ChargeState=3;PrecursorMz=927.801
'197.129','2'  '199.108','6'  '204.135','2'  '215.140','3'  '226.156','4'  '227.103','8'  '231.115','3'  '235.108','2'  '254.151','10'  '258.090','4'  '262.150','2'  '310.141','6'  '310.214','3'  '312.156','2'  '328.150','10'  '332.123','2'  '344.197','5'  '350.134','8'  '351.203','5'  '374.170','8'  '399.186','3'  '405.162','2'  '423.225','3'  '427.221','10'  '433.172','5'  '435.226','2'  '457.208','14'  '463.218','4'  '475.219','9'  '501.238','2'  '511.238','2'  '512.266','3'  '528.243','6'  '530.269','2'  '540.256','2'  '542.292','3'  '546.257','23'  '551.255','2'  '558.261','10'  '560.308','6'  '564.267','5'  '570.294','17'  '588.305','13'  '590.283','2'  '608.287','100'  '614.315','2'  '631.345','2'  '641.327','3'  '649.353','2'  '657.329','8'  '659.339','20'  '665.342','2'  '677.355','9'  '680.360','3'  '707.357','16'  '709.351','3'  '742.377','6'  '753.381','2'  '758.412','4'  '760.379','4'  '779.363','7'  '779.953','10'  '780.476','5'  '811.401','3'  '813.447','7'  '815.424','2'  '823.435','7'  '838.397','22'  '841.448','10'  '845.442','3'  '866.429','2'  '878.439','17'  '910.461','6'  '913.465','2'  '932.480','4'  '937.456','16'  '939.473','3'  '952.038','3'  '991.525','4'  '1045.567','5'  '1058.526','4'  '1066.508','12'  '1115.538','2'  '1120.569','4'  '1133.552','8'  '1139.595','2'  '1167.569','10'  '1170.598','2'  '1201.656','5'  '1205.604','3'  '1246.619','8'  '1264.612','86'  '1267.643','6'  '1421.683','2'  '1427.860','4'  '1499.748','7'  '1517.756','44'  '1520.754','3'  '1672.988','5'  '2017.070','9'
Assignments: 204.135 = y2 +GK | 351.203 = y3 +F | 511.238 = y4 +C[Carbamidomethyl] | 608.287 = y5 +P | 707.357 = y6 +V | 838.397 = y7 +M | 937.456 = y8 +V | 1066.508 = y9 +E | 1167.569 = y10 +T | 1264.612 = y11 +P | 1517.756 = y14 +PGV | 235.108 = b2 +FS | 350.134 = b3 +D | 463.218 = b4 +L | 564.267 = b5 +T | 677.355 = b6 +I | 1499.748 = y14-H2O | 332.123 = b3-H2O | 546.257 = b5-H2O | 659.339 = b6-H2O | 1133.552 = b10-H2O | 435.226 = a4 | 649.353 = a6 | 197.129 = VP internal | 199.108 = PT internal | 215.140 = LT internal | 227.103 = PE internal | 231.115 = VM internal | 254.151 = PGV internal | 258.090 = PC[Carbamidomethyl] internal | 310.141 = PTE-H2O internal | 328.150 = PTE internal | 374.170 = PEF internal | 405.162 = PC[Carbamidomethyl]F internal | 427.221 = VPTE internal | 475.219 = PEFT internal | 558.261 = PTEVM internal | 588.305 = PEFTL internal | 657.329 = PTEVMV internal
Suggested sequence: FSDLTIPEFTLPGVPTEVMVPC[Carbamidomethyl]FGK (99%)
Mods: carbamidomethylation on C22
Matched intensity: 65%
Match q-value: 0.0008
Neutral mass: 2780.381 Da

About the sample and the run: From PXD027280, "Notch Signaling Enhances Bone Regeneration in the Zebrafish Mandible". The sample comes from Danio rerio. Conditions of this sample: material: regenerating mandible tissue. Proteins were proteolysed with trypsin. Run on Q Exactive HF. The software merged each recognised isotope cluster into one peak at charge 1.